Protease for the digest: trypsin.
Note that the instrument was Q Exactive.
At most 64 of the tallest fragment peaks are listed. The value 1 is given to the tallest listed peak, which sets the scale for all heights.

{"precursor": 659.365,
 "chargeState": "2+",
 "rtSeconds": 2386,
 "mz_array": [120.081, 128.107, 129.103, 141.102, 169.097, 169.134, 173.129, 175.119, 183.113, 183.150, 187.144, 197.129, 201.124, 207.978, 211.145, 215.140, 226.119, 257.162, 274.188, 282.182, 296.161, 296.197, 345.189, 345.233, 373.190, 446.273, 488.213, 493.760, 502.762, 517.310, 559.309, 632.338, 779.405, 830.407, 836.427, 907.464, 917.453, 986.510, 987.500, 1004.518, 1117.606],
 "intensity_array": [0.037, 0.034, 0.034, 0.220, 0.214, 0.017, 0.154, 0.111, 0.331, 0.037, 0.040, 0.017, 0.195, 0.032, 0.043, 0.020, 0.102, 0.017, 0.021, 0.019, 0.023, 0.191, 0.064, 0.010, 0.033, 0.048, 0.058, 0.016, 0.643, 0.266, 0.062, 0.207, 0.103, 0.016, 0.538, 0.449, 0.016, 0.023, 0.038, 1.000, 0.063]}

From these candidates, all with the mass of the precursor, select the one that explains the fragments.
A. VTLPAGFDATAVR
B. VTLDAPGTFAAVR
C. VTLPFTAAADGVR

Option A, VTLPAGFDATAVR.

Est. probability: 99%
Identified fragments:
mz,ion
175.119,y1
274.188,y2
446.273,y4
517.310,y5
632.338,y6
779.405,y7
836.427,y8
907.464,y9
1004.518,y10
502.762,y10^2+
1117.606,y11
559.309,y11^2+
201.124,b2
257.162,y2-NH3
986.510,y10-H2O
987.500,y10-NH3
493.760,y10-H2O^2+
183.113,b2-H2O
296.197,b3-H2O
173.129,a2
141.102,internal PA-CO
169.097,internal PA
183.150,internal LP-CO
187.144,internal TL-CO
197.129,internal TL-H2O
211.145,internal LP
215.140,internal TL
226.119,internal PAG
282.182,internal LPA
373.190,internal PAGF
488.213,internal PAGFD
120.081,F immonium